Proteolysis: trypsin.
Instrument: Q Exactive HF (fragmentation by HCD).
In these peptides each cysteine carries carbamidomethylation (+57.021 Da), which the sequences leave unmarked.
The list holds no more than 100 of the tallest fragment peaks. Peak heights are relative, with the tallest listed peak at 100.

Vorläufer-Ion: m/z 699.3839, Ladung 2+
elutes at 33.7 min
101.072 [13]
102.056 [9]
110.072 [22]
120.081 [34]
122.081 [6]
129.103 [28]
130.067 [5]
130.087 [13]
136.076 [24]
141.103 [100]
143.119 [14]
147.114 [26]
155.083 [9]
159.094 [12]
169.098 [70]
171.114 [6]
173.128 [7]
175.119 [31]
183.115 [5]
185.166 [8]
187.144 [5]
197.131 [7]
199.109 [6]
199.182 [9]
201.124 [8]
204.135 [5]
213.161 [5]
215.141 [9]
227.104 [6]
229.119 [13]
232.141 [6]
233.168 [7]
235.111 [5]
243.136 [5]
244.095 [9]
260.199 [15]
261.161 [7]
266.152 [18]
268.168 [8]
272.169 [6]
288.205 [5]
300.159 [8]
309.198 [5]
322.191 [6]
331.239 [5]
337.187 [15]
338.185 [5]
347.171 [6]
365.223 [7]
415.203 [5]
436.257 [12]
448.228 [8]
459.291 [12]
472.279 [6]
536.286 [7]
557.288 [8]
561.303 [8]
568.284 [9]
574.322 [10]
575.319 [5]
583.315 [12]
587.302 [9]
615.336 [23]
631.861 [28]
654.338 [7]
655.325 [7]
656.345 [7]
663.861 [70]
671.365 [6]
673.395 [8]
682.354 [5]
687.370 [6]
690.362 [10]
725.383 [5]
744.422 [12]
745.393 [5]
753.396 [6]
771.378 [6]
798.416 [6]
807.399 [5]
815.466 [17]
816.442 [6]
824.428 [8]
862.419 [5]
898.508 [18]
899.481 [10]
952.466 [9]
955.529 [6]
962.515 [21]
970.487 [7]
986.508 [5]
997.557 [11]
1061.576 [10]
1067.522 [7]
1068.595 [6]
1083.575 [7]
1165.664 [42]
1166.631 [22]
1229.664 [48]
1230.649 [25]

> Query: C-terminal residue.
Lysine [K].

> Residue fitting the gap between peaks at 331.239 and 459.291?
Between the peaks lies a gap of 128.052, matching glutamine (Q), for which the residue mass is 128.059.

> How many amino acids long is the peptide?
Number of residues: 14.

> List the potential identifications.
APPAVM[+15.9949]AAVDQALK
Confidence: 99%

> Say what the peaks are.
y1 at 147.114, y2 at 260.199, y3 at 331.239, y4 at 459.291, y5 at 574.322, y6 at 673.395, y7 at 744.422, y8 at 815.466, y9 at 962.515, y10 at 1061.576, y12 at 1229.664, y12++ at 615.336, y13++ at 663.861, b2 at 169.098, b3 at 266.152, b4 at 337.187, b5 at 436.257, b7 at 654.338, b8 at 725.383, b9 at 824.428, b11 at 1067.522, y1-H2O at 129.103, y1-NH3 at 130.087, y5-NH3 at 557.288, y9-CH4SO at 898.508, y12-CH4SO at 1165.664, y13-CH4SO++ at 631.861, a2 at 141.103, p-H2O++ at 690.362, AV-CO internal at 143.119, AV internal at 171.114, DQ internal at 244.095, PAV internal at 268.168, PPAV internal at 365.223, PAVM[+15.9949] internal at 415.203, imm. Q at 101.072

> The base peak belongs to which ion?
m/z 141.103 is assigned as a2, that is, the first 2 residues (AP), charge 1+, minus CO.

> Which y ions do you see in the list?
y1, y2, y3, y4, y5, y6, y7, y8, y9, y10, y12 and y13.

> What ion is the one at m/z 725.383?
m/z 725.383 corresponds to b8, i.e. the first 8 residues (APPAVMAA), charge 1+.

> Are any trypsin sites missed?
Zero missed sites.